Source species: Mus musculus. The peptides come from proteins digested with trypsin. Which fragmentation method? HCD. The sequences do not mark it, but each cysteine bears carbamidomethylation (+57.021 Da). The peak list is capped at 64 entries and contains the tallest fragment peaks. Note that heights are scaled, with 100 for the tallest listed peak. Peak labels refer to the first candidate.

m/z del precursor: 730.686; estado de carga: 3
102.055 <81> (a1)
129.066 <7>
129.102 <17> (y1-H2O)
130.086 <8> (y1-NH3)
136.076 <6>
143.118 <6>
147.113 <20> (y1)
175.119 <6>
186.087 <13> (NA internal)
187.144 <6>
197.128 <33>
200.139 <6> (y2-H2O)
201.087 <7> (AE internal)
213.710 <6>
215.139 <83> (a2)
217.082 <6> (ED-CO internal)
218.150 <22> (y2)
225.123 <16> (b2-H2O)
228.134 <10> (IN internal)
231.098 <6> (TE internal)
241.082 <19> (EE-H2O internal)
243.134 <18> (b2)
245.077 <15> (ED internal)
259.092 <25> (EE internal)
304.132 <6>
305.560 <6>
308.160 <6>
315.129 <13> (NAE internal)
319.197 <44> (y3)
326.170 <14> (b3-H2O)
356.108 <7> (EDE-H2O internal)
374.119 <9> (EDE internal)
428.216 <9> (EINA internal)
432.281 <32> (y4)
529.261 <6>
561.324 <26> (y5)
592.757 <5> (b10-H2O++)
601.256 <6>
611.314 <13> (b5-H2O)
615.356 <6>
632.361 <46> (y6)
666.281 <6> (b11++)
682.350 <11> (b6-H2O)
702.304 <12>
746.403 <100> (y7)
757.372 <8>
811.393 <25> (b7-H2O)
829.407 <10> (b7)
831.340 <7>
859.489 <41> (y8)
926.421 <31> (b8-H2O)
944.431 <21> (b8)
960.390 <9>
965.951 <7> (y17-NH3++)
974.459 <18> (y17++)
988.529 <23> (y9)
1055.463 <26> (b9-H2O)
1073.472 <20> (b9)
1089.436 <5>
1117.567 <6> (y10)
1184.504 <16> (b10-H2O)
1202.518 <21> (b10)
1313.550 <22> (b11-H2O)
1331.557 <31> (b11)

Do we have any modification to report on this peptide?
No modification to report.

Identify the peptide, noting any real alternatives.
ELTERAEDEEEINAELTAK
Assignment confidence: 0.99

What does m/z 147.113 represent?
m/z 147.113 corresponds to y1, i.e. the last residue (K), charge 1+.

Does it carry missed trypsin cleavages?
Cleavage was missed after R5, for a total of 1.

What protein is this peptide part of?
Myosin-4 (Myh4, Q5SX39), residues 925 to 943.